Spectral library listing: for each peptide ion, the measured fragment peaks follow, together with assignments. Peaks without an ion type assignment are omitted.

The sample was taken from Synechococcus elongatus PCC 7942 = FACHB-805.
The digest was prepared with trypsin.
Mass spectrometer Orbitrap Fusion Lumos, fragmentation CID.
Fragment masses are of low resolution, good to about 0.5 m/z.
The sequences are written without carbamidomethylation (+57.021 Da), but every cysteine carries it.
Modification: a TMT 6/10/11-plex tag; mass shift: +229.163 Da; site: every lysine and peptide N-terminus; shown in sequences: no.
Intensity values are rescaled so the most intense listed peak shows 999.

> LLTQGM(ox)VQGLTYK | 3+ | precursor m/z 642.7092
```text
988.6;163 "b7"
889.6;210 "b6"
811.7;73 "y5 isotope"
810.7;255 "y5"
792.5;262 "y12++ or y5-H2O"
776.1;201 "b12++"
767.2;960 "b12-H2O++"
753.5;83 "y4"
694.4;530 "b11++"
685.5;490 "b4 or y10++"
621.4;173 "y9++"
587.4;999 "b9++"
559.0;146 "b8++"
540.4;151 "y2 isotope"
539.5;812 "y2"
529.4;192 "a3"
456.4;144 "b2"
445.4;211 "b6++"
376.3;831 "y1"
343.2;75 "b1"
```
Estimated confidence: near certain, 99%

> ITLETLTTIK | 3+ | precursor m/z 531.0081
```text
900.7;30 "b6"
787.4;45 "b5"
691.5;87 "y4"
686.6;37 "b4"
608.5;541 "b9++"
599.5;999 "b9-H2O++"
591.4;42 "y3 isotope"
590.4;134 "y3"
551.8;92 "b8++"
543.0;739 "b8-H2O++"
525.1;243 "prec-H2O+++"
501.4;218 "b7++"
490.4;75 "y2 isotope"
489.4;400 "y2"
450.9;82 "b6++"
377.3;84 "y1 isotope"
376.3;735 "y1"
```
Estimated confidence: near certain, 99%

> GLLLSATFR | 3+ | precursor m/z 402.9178
```text
626.5;300 "b4"
581.3;348 "y5"
513.4;582 "b3"
494.3;194 "y4"
443.4;102 "b7++"
423.3;287 "y3"
396.9;999 "prec-H2O+++"
392.9;159 "b6++"
384.0;965 "b6-H2O++"
372.3;128 "a2"
357.2;321 "b5++"
347.7;88 "y6++"
322.2;97 "y2"
291.2;275 "y5++"
287.2;102 "b1"
175.0;93 "y1"
```
Estimated confidence: near certain, 99%